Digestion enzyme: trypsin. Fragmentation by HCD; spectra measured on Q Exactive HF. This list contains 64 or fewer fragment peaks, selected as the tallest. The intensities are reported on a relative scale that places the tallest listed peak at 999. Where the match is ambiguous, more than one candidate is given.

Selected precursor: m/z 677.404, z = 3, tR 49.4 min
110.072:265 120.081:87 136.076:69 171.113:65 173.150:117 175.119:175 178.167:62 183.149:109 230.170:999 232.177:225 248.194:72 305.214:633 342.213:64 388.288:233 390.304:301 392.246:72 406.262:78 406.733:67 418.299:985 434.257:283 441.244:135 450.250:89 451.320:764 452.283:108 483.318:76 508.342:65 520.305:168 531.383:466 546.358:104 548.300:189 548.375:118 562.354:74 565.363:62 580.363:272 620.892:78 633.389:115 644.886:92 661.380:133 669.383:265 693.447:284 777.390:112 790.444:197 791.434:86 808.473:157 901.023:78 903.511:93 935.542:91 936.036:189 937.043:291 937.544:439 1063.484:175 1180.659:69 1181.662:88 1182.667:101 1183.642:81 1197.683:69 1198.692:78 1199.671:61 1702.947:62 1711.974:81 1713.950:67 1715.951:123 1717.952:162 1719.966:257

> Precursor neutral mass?
2029.190 Da [(m/z − 1.00728) × 3].

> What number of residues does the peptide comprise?
The peptide is 9 residues long.

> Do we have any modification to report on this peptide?
Yes. Modification list: a TMTpro tag on the N-terminus, a TMTpro tag on K5 and a TMTpro tag on K9.

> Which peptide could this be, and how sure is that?
(+304.21)-ENIEK(+304.21)DIEK(+304.21) 99%

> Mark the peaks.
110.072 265 ?
120.081 87 ?
136.076 69 ?
171.113 65 ?
173.150 117 ?
175.119 175 ?
178.167 62 ?
183.149 109 ?
230.170 999 ?
232.177 225 ?
248.194 72 ?
305.214 633 cleaved tag
342.213 64 ?
388.288 233 ?
390.304 301 ?
392.246 72 ?
406.262 78 a1
406.733 67 ?
418.299 985 ?
434.257 283 b1
441.244 135 ?
450.250 89 ?
451.320 764 y1
452.283 108 ?
483.318 76 ?
508.342 65 ?
520.305 168 a2
531.383 466 ?
546.358 104 ?
548.300 189 b2
548.375 118 ?
562.354 74 y2-H2O
565.363 62 ?
580.363 272 y2
620.892 78 y5++
633.389 115 a3
644.886 92 ?
661.380 133 b3
669.383 265 b6++
693.447 284 y3
777.390 112 ?
790.444 197 b8++
791.434 86 ?
808.473 157 y4
901.023 78 ?
903.511 93 ?
935.542 91 ?
936.036 189 ?
937.043 291 ?
937.544 439 ?
1063.484 175 ?
1180.659 69 ?
1181.662 88 ?
1182.667 101 ?
1183.642 81 ?
1197.683 69 ?
1198.692 78 ?
1199.671 61 ?
1702.947 62 ?
1711.974 81 ?
1713.950 67 ?
1715.951 123 ?
1717.952 162 ?
1719.966 257 ?

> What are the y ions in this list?
y1, y2, y3, y4 and y5.

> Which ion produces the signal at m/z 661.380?
It is b3 at m/z 661.380: the first 3 residues (ENI), charge 1+.

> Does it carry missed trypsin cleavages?
1, on the C-terminal side of K5.